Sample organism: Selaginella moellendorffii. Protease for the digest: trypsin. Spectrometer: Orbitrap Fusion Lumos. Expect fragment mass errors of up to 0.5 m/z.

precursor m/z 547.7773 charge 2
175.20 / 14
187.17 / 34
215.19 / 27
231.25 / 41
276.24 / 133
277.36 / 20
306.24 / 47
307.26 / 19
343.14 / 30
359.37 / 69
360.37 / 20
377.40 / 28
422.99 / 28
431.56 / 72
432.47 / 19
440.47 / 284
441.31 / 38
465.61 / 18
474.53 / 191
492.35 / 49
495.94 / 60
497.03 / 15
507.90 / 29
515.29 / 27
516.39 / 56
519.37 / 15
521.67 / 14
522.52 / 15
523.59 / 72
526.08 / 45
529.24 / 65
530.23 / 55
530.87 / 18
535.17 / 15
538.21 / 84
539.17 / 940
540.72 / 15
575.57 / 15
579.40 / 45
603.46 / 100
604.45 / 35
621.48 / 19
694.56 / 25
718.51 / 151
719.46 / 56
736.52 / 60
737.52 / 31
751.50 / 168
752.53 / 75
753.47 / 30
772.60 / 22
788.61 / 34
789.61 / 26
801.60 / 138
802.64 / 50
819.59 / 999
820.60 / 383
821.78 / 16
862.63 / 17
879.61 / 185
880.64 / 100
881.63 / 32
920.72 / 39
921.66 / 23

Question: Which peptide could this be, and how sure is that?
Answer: FKTDEDAIR
P(correct): 99%
Alternative assignments: nothing close

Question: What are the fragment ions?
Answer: b2 276.24, b3 377.40, y4 or y8++ 474.53, b4 492.35, p-H2O++ 539.17, y5 603.46, b5 621.48, y6 718.51, b6 736.52, b6 isotope 737.52, y7-H2O 801.60, y7-H2O isotope 802.64, y7 819.59, y7 isotope 820.60, b8 920.72, b8 isotope 921.66

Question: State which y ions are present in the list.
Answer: y5, y6 and y7.